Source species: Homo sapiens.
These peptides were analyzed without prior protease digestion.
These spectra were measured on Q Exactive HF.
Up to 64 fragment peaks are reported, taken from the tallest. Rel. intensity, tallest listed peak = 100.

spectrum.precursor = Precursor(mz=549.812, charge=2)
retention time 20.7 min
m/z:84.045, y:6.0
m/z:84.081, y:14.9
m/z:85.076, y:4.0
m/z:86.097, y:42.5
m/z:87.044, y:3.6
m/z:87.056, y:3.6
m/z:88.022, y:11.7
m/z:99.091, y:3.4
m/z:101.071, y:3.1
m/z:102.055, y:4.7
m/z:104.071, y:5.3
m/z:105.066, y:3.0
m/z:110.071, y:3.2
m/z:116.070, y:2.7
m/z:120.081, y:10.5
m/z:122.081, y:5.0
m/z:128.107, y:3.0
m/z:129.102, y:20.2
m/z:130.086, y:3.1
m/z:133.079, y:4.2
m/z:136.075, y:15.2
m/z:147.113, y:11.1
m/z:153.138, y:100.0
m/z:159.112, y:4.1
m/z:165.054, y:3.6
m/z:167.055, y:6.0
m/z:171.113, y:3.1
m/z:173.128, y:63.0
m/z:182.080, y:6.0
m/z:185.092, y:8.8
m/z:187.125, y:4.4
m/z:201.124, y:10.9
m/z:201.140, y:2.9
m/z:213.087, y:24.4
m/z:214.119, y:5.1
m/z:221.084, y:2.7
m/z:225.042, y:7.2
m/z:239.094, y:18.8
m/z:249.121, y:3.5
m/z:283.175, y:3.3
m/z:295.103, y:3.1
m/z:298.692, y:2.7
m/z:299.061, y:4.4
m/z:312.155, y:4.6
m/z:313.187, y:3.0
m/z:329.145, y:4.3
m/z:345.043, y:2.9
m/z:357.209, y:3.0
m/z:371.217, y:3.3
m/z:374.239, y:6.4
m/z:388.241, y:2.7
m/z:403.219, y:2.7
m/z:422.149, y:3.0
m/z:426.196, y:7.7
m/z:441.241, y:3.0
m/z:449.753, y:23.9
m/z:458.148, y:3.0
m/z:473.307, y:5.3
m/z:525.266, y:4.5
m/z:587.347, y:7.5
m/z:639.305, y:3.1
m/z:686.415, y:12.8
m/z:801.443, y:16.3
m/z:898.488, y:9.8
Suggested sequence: SIPDVNVNLK (0.99)
PTMs: none
Calculated monoisotopic mass: 1097.6081 Da
Matched intensity: 47%
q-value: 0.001
Source protein: Neuroblast differentiation-associated protein AHNAK (AHNAK, Q09666)
Position in protein: 5195-5204
Organism: Homo sapiens
Order taken from the database: S1-I2, N8-L9
Fragment ions:
m/z:84.045, y:6.0, id:n/a
m/z:84.081, y:14.9, id:K-NH3 immonium
m/z:85.076, y:4.0, id:n/a
m/z:86.097, y:42.5, id:L/I immonium
m/z:87.044, y:3.6, id:n/a
m/z:87.056, y:3.6, id:N immonium
m/z:88.022, y:11.7, id:n/a
m/z:99.091, y:3.4, id:n/a
m/z:101.071, y:3.1, id:n/a
m/z:102.055, y:4.7, id:n/a
m/z:104.071, y:5.3, id:n/a
m/z:105.066, y:3.0, id:n/a
m/z:110.071, y:3.2, id:n/a
m/z:116.070, y:2.7, id:n/a
m/z:120.081, y:10.5, id:n/a
m/z:122.081, y:5.0, id:n/a
m/z:128.107, y:3.0, id:n/a
m/z:129.102, y:20.2, id:y1-H2O
m/z:130.086, y:3.1, id:y1-NH3
m/z:133.079, y:4.2, id:n/a
m/z:136.075, y:15.2, id:n/a
m/z:147.113, y:11.1, id:y1
m/z:153.138, y:100.0, id:n/a
m/z:159.112, y:4.1, id:n/a
m/z:165.054, y:3.6, id:n/a
m/z:167.055, y:6.0, id:n/a
m/z:171.113, y:3.1, id:n/a
m/z:173.128, y:63.0, id:a2
m/z:182.080, y:6.0, id:n/a
m/z:185.092, y:8.8, id:n/a
m/z:187.125, y:4.4, id:n/a
m/z:201.124, y:10.9, id:b2
m/z:201.140, y:2.9, id:n/a
m/z:213.087, y:24.4, id:n/a
m/z:214.119, y:5.1, id:n/a
m/z:221.084, y:2.7, id:n/a
m/z:225.042, y:7.2, id:n/a
m/z:239.094, y:18.8, id:n/a
m/z:249.121, y:3.5, id:n/a
m/z:283.175, y:3.3, id:n/a
m/z:295.103, y:3.1, id:n/a
m/z:298.692, y:2.7, id:n/a
m/z:299.061, y:4.4, id:n/a
m/z:312.155, y:4.6, id:int. PDV
m/z:313.187, y:3.0, id:int. VNV
m/z:329.145, y:4.3, id:int. DVN
m/z:345.043, y:2.9, id:n/a
m/z:357.209, y:3.0, id:y3-NH3
m/z:371.217, y:3.3, id:n/a
m/z:374.239, y:6.4, id:y3
m/z:388.241, y:2.7, id:n/a
m/z:403.219, y:2.7, id:n/a
m/z:422.149, y:3.0, id:n/a
m/z:426.196, y:7.7, id:int. PDVN
m/z:441.241, y:3.0, id:y8-NH3 2+
m/z:449.753, y:23.9, id:y8 2+
m/z:458.148, y:3.0, id:n/a
m/z:473.307, y:5.3, id:y4
m/z:525.266, y:4.5, id:int. PDVNV
m/z:587.347, y:7.5, id:y5
m/z:639.305, y:3.1, id:int. PDVNVN
m/z:686.415, y:12.8, id:y6
m/z:801.443, y:16.3, id:y7
m/z:898.488, y:9.8, id:y8